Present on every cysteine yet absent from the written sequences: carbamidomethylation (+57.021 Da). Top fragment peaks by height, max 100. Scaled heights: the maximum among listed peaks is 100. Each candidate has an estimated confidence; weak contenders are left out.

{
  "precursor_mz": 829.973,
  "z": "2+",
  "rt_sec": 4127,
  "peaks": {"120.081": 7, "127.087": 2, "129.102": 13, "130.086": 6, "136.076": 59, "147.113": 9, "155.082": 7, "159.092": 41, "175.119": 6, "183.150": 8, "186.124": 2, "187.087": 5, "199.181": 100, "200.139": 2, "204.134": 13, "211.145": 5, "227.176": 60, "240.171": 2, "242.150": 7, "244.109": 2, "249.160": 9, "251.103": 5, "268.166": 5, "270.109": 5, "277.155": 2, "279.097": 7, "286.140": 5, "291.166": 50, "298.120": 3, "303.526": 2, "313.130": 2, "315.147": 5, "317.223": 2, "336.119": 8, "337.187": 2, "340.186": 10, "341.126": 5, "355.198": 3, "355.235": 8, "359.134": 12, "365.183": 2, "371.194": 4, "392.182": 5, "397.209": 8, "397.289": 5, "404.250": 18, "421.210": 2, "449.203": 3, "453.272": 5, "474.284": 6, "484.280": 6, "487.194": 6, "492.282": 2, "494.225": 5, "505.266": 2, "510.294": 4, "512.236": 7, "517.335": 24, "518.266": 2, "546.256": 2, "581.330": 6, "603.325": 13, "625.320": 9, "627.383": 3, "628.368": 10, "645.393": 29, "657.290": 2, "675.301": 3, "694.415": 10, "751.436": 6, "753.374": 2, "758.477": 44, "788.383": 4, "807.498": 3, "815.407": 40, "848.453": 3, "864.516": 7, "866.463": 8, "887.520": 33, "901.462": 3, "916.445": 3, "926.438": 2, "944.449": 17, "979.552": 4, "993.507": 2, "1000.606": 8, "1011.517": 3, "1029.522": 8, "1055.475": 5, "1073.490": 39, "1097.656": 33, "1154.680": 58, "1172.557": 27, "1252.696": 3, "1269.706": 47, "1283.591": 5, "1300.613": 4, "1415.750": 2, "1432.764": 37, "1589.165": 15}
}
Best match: ILYDGPLEIQLISGK
Conf.: high, 99%
PTMs: none | Calculated monoisotopic mass: 1657.9291 Da | Matched intensity: 67% | Bond coverage: 13 of 14 | Protein match: Titin (A0A5K4F423) | Measured neutral mass: 1657.931 Da
Peak identities: 127.087 = GP-CO internal, 129.102 = y1-H2O, 130.086 = y1-NH3, 136.076 = immonium Y, 147.113 = y1, 155.082 = GP internal, 183.150 = PL-CO internal, 186.124 = y2-H2O, 199.181 = a2, 204.134 = y2, 211.145 = PL internal, 227.176 = b2, 242.150 = IQ internal, 249.160 = LY-CO internal, 251.103 = YD-CO internal, 268.166 = GPL internal, 270.109 = DGP internal, 277.155 = LY internal, 279.097 = YD internal, 291.166 = y3, 336.119 = YDG internal, 340.186 = PLE internal, 355.235 = IQL internal, 371.194 = EIQ internal, 392.182 = LYD internal, 397.209 = GPLE internal, 404.250 = y4, 449.203 = LYDG internal, 453.272 = PLEI internal, 484.280 = LEIQ internal, 505.266 = b4, 517.335 = y5, 581.330 = PLEIQ internal, 627.383 = y6-H2O, 628.368 = y6-NH3, 645.393 = y6, 694.415 = PLEIQL internal, 758.477 = y7, 887.520 = y8, 901.462 = b8, 1000.606 = y9, 1097.656 = y10, 1154.680 = y11, 1269.706 = y12, 1415.750 = y13-NH3, 1432.764 = y13
Likely also present: DGWQVEEPDEWLR [z=2] - 175.119 = y1, 359.134 = b3, 474.284 = y3, 487.194 = b4, 603.325 = y4, 815.407 = y6, 944.449 = y7, 1073.490 = y8, 1172.557 = y9, 1300.613 = y10

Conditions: Organism: Schistosoma mansoni. The sample: material: esophageal fragment; time: adult, 45 days after mouse infection. The protein sample was treated with trypsin for digestion.